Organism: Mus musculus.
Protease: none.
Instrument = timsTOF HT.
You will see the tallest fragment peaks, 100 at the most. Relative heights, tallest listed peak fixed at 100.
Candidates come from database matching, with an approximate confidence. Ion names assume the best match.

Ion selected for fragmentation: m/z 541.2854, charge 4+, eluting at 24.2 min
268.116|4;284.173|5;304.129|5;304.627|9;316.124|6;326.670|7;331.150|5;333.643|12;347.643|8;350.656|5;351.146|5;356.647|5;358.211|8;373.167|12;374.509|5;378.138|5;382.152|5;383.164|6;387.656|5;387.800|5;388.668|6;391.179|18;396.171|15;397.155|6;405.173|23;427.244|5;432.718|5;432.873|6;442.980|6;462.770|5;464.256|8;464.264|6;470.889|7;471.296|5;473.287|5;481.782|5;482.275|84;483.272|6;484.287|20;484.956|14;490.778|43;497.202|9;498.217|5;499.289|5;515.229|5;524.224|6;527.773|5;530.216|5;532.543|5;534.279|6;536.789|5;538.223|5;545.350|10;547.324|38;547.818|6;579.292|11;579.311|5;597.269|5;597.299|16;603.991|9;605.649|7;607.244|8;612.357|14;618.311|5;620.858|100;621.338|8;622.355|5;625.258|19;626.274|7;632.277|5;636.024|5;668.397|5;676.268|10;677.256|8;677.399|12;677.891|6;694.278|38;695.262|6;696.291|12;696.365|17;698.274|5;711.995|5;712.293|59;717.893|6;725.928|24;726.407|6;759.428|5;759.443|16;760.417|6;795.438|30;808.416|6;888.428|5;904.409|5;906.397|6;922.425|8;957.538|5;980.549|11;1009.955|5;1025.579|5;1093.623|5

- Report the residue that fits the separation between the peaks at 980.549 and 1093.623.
  Measured gap 113.074 versus residue mass 113.084: a match to leucine or isoleucine (L/I).

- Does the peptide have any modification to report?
  No, there is none to report.

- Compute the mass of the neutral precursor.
  2161.112 Da; that is (m/z − 1.00728) times 4.

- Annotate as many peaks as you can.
  284.173 → y_2
482.275 → y_4
597.299 → y_5
696.365 → y_6
795.438 → y_7
980.549 → y_9
490.778 → y_9^2
1093.623 → y_10
547.324 → y_10^2
620.858 → y_11^2
677.399 → y_12^2
725.928 → y_13^2
484.287 → y_13^3
497.202 → b_4
625.258 → b_5
712.293 → b_6
356.647 → b_6^2
405.173 → b_7^2
922.425 → b_8
464.264 → y_4-18
579.292 → y_5-18
481.782 → y_9-18^2
668.397 → y_12-18^2
378.138 → b_3-18
607.244 → b_5-18
304.129 → b_5-18^2
694.278 → b_6-18
695.262 → b_6-17
347.643 → b_6-18^2
396.171 → b_7-18^2
904.409 → b_8-18
536.789 → precursor-18^4
358.211 → int PIF
471.296 → int PIFL

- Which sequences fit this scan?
  EEHTQSPIFLGKVVDPTHK (99%)

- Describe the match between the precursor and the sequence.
  m/z (calc) = 541.2865; error = -2.0 ppm.